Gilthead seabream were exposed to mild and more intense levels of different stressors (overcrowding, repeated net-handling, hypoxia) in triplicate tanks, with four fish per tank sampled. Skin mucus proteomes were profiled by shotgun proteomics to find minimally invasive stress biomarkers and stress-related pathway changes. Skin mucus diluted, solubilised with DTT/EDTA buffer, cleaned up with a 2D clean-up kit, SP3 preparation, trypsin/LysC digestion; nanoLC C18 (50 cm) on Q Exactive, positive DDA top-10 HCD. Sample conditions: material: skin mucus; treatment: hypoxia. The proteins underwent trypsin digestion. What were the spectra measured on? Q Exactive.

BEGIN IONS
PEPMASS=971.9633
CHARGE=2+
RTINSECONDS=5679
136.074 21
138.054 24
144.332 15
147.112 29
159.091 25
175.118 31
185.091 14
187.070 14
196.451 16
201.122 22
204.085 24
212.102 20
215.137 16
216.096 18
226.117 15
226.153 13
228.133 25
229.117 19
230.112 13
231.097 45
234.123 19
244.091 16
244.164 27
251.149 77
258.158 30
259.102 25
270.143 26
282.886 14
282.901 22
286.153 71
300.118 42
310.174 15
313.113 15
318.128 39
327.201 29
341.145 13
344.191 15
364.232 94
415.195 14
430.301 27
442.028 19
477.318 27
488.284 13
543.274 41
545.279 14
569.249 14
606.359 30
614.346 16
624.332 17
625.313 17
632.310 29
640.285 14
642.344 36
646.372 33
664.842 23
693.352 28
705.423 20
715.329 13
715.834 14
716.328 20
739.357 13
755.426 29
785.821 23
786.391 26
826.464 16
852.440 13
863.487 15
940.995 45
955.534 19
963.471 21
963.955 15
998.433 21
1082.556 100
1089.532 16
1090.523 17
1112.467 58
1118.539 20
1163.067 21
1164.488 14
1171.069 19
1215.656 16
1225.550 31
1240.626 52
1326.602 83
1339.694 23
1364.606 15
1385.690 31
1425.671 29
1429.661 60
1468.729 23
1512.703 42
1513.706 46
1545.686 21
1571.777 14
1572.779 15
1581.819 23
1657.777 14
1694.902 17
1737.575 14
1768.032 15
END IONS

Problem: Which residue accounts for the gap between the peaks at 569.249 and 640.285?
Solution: With a residue mass of 71.037, alanine (A) matches the gap of 71.036.

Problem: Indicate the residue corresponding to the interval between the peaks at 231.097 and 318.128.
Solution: The distance between the peaks is 87.031, which fits the residue mass of serine (S), 87.032.

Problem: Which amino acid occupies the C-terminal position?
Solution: R = arginine.

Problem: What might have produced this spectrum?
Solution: {"TESISVTLNTEQAC[Carbamidomethyl]FSR": "very strong, 99%"}

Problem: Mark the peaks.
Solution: {"1326.602": "y11+", "1112.467": "y9+", "1513.706": "y13+ M+1", "231.097": "b2+", "300.118": "b3-H2O+", "1512.703": "y13+", "318.128": "b3+", "1225.550": "y10+", "175.118": "y1+", "1425.671": "y12+", "998.433": "y8+", "640.285": "y5+", "569.249": "y4+"}

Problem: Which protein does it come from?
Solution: Osteoclast-stimulating factor 1 (myo1eb, A0A671UE07), residues 334 to 350.

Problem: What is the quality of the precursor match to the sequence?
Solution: The error is +0.9 ppm, given a calculated m/z of 971.9624.